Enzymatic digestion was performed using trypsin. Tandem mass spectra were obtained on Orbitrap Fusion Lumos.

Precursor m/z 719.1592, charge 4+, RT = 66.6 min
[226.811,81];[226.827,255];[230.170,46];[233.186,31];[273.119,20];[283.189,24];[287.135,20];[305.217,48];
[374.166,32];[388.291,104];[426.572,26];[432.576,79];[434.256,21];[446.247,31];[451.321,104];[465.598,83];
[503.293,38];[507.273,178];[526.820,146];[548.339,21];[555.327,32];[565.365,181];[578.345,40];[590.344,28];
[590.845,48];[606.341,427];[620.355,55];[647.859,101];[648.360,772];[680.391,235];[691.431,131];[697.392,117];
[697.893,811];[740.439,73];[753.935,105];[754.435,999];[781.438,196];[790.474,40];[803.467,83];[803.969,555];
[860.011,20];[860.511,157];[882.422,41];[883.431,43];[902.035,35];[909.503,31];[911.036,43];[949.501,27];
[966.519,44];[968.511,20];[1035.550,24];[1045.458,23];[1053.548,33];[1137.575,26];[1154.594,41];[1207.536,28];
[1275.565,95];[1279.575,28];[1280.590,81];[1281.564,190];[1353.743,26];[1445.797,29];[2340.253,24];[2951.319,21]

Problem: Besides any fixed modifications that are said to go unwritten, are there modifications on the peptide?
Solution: Yes. Mods: a TMTpro tag on the N-terminus, a TMTpro tag on K4 and a TMTpro tag on K19.

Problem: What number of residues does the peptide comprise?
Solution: Peptide length = 19 residues.

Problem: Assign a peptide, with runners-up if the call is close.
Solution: [TMTpro]-ADEK[TMTpro]GADVLVLTSGQTDNK[TMTpro], very strong

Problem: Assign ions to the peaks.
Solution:
mz,ion
273.119,int. SGQ
287.135,int. GQT
305.217,cleaved tag
374.166,int. TSGQ
446.247,y5-H2O++
451.321,y1
526.820,b4++
548.339,y2-NH3
555.327,b5++
565.365,y2
590.845,b6++
648.360,b7++
680.391,y3
697.893,b8++
754.435,b9++
781.438,y4
803.969,b10++
860.511,b11++
902.035,b12-H2O++
909.503,y5
911.036,b12++
949.501,y6-NH3
966.519,y6
1035.550,y7-H2O
1053.548,y7
1137.575,y8-NH3
1154.594,y8

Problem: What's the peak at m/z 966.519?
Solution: At m/z 966.519 the ion is y6, which denotes the last 6 residues (GQTDNK), charge 1+.

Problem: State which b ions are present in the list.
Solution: b4, b5, b6, b7, b8, b9, b10, b11 and b12.

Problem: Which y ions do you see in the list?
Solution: y1, y2, y3, y4, y5, y6, y7 and y8.

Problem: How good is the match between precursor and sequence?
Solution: We calculate m/z 719.1564, so the error is +3.9 ppm.